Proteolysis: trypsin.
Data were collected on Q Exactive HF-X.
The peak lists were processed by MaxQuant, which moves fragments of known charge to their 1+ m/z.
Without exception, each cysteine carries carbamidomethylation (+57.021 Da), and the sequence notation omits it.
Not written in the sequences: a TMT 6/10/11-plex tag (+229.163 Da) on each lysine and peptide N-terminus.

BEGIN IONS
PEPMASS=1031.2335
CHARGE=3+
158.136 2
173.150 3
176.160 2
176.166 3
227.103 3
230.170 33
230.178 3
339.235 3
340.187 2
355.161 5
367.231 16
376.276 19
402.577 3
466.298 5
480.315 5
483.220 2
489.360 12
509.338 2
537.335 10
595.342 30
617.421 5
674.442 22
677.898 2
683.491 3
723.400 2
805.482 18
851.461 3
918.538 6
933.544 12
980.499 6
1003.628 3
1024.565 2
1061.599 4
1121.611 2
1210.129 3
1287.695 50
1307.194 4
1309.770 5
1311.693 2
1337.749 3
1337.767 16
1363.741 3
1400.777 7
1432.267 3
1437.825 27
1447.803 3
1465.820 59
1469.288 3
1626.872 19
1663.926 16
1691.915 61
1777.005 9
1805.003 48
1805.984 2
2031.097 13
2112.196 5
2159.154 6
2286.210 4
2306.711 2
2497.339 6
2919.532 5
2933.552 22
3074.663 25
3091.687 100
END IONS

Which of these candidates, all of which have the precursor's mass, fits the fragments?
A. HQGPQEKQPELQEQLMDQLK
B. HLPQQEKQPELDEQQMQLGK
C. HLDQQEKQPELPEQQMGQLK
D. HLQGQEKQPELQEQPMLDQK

C, that is, HLDQQEKQPELPEQQMGQLK. Looking at matched b and y ions, we get 4 for A, 9 for B, 24 for C and 3 for D.

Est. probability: 0.99
Peak assignments: internal PE at 227.103, tag ion at 230.170, a(1) at 339.235, internal PEL at 340.187, internal QPE at 355.161, b(1) at 367.231, y(1) at 376.276, b(2) at 480.315, internal PEQQ at 483.220, y(2) at 489.360, b(3) at 595.342, y(3) at 617.421, y(4) at 674.442, b(4) at 723.400, y(5) at 805.482, b(5) at 851.461, y(6) at 933.544, b(6) at 980.499, y(7) at 1061.599, y(9) at 1287.695, a(7) at 1309.770, b(7) at 1337.749, y(10) at 1400.777, a(8) at 1437.825, b(8)-H2O at 1447.803, b(8) at 1465.820, y(12) at 1626.872, a(10) at 1663.926, b(10) at 1691.915, a(11) at 1777.005, b(11) at 1805.003, b(13) at 2031.097, y(14) at 2112.196, b(14) at 2159.154, y(17) at 2497.339, prec at 3091.687